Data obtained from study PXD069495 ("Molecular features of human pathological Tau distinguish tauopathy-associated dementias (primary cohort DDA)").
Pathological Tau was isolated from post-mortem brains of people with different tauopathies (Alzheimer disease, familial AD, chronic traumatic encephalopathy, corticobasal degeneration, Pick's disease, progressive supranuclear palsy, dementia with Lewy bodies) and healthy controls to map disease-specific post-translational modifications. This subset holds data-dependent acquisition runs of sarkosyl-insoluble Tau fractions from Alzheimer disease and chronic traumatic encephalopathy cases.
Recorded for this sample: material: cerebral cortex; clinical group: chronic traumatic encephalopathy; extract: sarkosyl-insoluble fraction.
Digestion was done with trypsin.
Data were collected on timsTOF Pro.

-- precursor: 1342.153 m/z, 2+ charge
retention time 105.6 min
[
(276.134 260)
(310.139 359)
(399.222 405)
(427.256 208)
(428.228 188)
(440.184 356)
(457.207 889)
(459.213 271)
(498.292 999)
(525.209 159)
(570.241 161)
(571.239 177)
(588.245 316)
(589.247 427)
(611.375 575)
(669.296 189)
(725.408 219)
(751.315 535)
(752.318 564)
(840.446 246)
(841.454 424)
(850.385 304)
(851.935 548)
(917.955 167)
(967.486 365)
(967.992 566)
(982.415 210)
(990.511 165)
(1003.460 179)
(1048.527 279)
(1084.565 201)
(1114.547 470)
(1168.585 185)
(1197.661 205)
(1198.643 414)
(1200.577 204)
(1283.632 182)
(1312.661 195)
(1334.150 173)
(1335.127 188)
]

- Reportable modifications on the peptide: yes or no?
  No, nothing to report.

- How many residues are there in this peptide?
  It contains 22 residues.

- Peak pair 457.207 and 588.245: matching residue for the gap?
  Observed difference: 131.038. Matching residue: methionine (M). Residue mass: 131.040.

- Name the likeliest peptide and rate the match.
  VDIVAINDPFIDLNYMVYMFQY
Certainty: 99%
Could also be: none found

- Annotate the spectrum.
  276.13 [int. FQ] | 310.14 [y2] | 399.22 [int. DIVA] | 427.26 [b4] | 440.18 [y3-NH3] | 457.21 [y3] | 498.29 [b5] | 570.24 [y4-H2O] | 588.25 [y4] | 611.38 [b6] | 725.41 [b7] | 751.32 [y5] | 840.45 [b8] | 850.39 [y6] | 1084.57 [b10] | 1197.66 [b11] | 1312.66 [b12]

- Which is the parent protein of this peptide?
  Glyceraldehyde-3-phosphate dehydrogenase (GAPDH, P04406), residues 28 to 49.

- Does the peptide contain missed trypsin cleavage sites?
  None present.

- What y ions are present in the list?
  y2, y3, y4, y5 and y6.

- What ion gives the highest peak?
  You are looking at b5 at m/z 498.292, which corresponds to the first 5 residues (VDIVA), charge 1+.